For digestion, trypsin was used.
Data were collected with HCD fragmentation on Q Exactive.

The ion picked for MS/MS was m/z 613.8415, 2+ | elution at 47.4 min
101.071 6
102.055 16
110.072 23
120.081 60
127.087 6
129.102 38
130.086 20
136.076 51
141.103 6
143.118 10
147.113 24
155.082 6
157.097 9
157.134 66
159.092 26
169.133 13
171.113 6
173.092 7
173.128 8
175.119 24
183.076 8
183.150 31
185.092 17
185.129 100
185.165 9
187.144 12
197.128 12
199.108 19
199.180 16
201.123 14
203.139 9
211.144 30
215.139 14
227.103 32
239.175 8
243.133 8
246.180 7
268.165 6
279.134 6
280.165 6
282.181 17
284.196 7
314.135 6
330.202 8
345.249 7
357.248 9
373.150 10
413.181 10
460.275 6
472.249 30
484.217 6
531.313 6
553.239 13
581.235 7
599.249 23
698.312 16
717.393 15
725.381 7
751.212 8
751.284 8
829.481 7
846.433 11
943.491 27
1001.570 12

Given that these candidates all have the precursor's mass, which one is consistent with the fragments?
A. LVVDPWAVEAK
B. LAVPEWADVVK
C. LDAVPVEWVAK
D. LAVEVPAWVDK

Answer: B
Matched b and y ions stand at 1 for A, 11 for B, 1 for C and 5 for D.

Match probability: 99%
Labelled peaks: 147.113 [y1]; 246.180 [y2]; 345.249 [y3]; 460.275 [y4]; 531.313 [y5]; 717.393 [y6]; 846.433 [y7]; 943.491 [y8]; 472.249 [y8++]; 185.129 [b2]; 284.196 [b3]; 129.102 [y1-H2O]; 130.086 [y1-NH3]; 157.134 [a2]; 268.165 [int(AVP)]; 373.150 [int(WAD)]; 413.181 [int(PEW)]; 484.217 [int(PEWA)]; 599.249 [int(PEWAD)]; 698.312 [int(PEWADV)]; 102.055 [imm E]; 159.092 [imm W]